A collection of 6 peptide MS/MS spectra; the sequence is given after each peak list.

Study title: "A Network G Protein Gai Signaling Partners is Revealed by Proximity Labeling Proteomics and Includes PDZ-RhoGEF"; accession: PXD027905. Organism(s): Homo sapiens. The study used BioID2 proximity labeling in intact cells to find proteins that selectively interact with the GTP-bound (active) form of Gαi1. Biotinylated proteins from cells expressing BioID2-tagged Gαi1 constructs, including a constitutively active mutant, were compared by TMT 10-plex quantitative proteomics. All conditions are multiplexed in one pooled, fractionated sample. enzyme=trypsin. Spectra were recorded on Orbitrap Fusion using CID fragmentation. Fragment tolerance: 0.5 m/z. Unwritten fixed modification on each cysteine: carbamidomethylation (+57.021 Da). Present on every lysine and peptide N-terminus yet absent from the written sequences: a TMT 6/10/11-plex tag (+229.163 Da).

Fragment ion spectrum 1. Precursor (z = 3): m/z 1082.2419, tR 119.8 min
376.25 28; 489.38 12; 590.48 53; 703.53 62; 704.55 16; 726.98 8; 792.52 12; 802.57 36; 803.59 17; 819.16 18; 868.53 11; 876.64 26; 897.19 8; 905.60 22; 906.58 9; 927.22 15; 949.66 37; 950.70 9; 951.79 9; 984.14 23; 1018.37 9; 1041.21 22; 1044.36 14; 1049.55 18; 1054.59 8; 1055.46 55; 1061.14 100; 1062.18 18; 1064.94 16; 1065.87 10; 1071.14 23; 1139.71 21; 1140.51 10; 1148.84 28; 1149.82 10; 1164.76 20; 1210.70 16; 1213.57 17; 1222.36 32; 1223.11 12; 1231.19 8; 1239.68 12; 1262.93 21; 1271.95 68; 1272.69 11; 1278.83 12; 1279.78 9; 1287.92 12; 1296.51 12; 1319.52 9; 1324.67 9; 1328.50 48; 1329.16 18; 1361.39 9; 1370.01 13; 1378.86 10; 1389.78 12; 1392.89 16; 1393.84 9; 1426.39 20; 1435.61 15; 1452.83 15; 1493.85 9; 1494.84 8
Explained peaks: 376.25 y(1) +K, 489.38 y(2) +L, 590.48 y(3) +T, 703.53 y(4) +I, 802.57 y(5) +V, 949.66 y(6) +F, 1164.76 y(8) +SQ, 1278.83 y(9) +N, 1392.89 y(10) +N, 1493.85 y(11) +T, 868.53 y(13)++ +QN, 897.19 y(14)++ +G, 1018.37 y(16)++ +NQ, 792.52 b(6), 905.60 b(7) +L, 1210.70 b(10) +SM[Oxidation]A, 1324.67 b(11) +N, 1452.83 b(12) +Q, 726.98 b(12)++, 876.64 b(15)++ +GQN, 927.22 b(16)++ +T, 984.14 b(17)++ +N, 1041.21 b(18)++ +N, 1148.84 b(20)++ +SQ, 1222.36 b(21)++ +F, 1271.95 b(22)++ +V, 1328.50 b(23)++ +I, 1378.86 b(24)++ +T, 1426.39 b(25)-H2O++, 1139.71 b(9) or b(20)-H2O++, 704.55 y(4) isotope, 803.59 y(5) isotope, 906.58 b(7) isotope, 950.70 y(6) isotope, 1279.78 y(9) isotope, 1393.84 y(10) isotope, 1494.84 y(11) isotope
Matches:
1. HTGPGLLSM[Oxidation]ANQGQNTNNSQFVITLK - 99%

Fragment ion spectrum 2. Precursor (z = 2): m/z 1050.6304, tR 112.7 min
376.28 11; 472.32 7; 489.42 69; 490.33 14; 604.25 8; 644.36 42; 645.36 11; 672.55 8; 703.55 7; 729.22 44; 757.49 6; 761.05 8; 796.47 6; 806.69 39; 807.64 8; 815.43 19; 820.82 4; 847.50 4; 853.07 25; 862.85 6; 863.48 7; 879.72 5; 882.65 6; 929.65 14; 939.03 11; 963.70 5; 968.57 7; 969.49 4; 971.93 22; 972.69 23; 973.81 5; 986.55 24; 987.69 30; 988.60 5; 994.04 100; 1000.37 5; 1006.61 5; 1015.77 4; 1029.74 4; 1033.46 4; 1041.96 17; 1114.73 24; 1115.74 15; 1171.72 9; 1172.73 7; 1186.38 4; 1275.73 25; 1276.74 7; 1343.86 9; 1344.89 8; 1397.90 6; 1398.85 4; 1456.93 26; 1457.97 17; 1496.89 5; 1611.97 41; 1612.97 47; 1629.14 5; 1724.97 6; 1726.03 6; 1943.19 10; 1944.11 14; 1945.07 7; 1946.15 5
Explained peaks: 376.28 y(1) +K, 489.42 y(2) +I, 703.55 y(4) +VD, 929.65 y(6) +PE, 986.55 y(7) +G, 1343.86 y(8) +K, 672.55 y(8)++, 1456.93 y(9) +L, 729.22 y(9)++, 1629.14 y(11) +GD, 879.72 y(12)++ +E, 644.36 b(4), 757.49 b(5) +L, 1114.73 b(6) +K, 1171.72 b(7) +G, 1397.90 b(9) +PE, 1496.89 b(10) +V, 1611.97 b(11) +D, 806.69 b(11)++, 1724.97 b(12) +I, 968.57 y(7)-H2O, 815.43 y(5)-NH3 or y(11)++, 1041.96 p-H2O++, 490.33 y(2) isotope, 645.36 b(4) isotope, 1115.74 b(6) isotope, 1172.73 b(7) isotope, 1344.89 y(8) isotope, 1398.85 b(9) isotope, 1457.97 y(9) isotope, 1612.97 b(11) isotope, 1726.03 b(12) isotope
Matches:
1. LEGDLKGPEVDIK - 99%

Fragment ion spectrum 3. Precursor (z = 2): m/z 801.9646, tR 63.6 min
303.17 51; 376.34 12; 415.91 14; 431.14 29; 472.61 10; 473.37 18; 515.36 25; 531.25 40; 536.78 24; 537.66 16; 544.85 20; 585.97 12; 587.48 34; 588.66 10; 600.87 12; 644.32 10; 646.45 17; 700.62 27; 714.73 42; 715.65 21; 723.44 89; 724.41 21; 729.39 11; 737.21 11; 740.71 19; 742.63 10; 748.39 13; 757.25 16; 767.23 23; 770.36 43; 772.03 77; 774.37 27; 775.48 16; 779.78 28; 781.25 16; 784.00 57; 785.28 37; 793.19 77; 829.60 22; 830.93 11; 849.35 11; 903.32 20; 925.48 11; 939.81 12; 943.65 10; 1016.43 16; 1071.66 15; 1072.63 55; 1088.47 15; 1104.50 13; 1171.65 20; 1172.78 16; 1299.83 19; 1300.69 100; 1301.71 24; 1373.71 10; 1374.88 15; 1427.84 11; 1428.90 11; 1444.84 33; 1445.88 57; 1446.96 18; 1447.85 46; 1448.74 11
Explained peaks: 303.17 y(2) +QR, 531.25 y(4) +VE, 774.37 y(6) +NE, 903.32 y(7) +E, 1016.43 y(8) +L, 587.48 b(1) +K, 700.62 b(2) +L, 829.60 b(3) +E, 943.65 b(4) +N, 1072.63 b(5) +E, 536.78 b(5)++, 1171.65 b(6) +V, 1300.69 b(7) +E, 793.19 p-H2O++, 588.66 b(1) isotope, 775.48 y(6) isotope, 1172.78 b(6) isotope, 1301.71 b(7) isotope
Matches:
1. KLENEVEQR - 99%

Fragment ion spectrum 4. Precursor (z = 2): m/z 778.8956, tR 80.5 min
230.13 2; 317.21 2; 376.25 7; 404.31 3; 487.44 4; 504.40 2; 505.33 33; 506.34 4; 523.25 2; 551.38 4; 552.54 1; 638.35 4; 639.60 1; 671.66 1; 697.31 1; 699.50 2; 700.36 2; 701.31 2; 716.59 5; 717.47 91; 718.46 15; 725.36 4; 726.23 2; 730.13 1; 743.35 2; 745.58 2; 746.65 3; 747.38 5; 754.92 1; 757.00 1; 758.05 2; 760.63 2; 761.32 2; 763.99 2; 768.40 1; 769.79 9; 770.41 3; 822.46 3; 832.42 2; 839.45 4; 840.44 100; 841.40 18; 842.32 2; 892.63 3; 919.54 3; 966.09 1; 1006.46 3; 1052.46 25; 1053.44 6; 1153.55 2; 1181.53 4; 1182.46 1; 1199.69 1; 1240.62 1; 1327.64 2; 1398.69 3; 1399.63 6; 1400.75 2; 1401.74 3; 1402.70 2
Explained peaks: 505.33 y(2) +EK, 717.47 y(4) +PD, 1006.46 y(7) +SSD, 317.21 b(1) +S, 404.31 b(2) +S, 551.38 b(3) +F, 638.35 b(4) +S, 725.36 b(5) +S, 840.44 b(6) +D, 1052.46 b(8) +PD, 1181.53 b(9) +E, 487.44 y(2)-H2O, 699.50 y(4)-H2O, 822.46 b(6)-H2O, 523.25 a(3), 769.79 p-H2O++, 506.34 y(2) isotope, 552.54 b(3) isotope, 718.46 y(4) isotope, 726.23 b(5) isotope, 841.40 b(6) isotope, 1053.44 b(8) isotope, 1182.46 b(9) isotope
Matches:
1. SSFSSDPDEK - 99%

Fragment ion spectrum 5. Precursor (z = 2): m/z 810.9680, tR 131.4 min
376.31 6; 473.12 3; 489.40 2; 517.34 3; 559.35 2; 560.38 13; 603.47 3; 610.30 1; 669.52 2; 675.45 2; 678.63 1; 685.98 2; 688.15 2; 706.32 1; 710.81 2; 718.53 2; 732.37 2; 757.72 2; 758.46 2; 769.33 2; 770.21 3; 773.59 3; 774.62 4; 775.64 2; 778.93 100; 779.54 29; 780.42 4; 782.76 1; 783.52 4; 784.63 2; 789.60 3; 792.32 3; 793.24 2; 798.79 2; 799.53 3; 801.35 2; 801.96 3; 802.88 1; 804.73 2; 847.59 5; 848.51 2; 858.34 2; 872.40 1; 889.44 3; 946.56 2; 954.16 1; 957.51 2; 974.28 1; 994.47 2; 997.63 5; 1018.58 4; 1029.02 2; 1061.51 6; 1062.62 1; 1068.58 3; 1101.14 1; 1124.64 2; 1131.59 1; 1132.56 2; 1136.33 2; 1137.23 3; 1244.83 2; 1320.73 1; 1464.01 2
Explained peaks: 376.31 y(1) +K, 489.40 y(2) +L, 560.38 y(3) +A, 675.45 y(4) +D, 774.62 y(5) +V, 889.44 y(6) +D, 1018.58 y(7) +E, 1244.83 y(9) +LI, 603.47 b(3) +M[Oxidation]LI, 847.59 b(5) +ED, 1061.51 b(7) +VD, 1132.56 b(8) +A, 801.96 p-H2O++, 775.64 y(5) isotope, 848.51 b(5) isotope, 1062.62 b(7) isotope
Matches:
1. M[Oxidation]LIEDVDALK - 99%

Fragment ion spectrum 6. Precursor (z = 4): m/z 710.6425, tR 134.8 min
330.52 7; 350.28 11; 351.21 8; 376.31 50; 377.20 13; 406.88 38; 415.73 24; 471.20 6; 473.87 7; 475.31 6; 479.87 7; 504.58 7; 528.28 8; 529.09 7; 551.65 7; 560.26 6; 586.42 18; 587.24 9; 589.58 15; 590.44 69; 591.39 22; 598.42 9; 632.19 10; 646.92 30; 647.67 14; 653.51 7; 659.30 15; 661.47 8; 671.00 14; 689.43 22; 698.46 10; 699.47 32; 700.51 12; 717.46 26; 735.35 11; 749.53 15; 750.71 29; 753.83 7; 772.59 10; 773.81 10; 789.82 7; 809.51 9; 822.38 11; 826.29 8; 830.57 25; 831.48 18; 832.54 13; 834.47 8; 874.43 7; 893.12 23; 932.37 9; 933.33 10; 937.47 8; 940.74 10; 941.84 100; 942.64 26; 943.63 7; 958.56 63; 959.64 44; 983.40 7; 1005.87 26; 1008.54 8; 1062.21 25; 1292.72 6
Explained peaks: 376.31 y(1) +K, 475.31 y(2) +V, 590.44 y(3) +D, 689.43 y(4) +V, 874.43 y(6) +GQ, 893.12 y(15)++, 941.84 y(16)++ +P, 1005.87 y(17)++ +Q, 1062.21 y(18)++ +I, 717.46 b(5), 830.57 b(6) +I, 958.56 b(7) +Q, 479.87 b(7)++, 834.47 b(14)++, 699.47 b(5)-H2O, 1292.72 b(11)-H2O, 646.92 b(11)-H2O++, 377.20 y(1) isotope, 591.39 y(3) isotope, 700.51 b(5)-H2O isotope, 959.64 b(7) isotope
Matches:
1. ATDLSIQPPSADLEVQAGQVDVK - 90%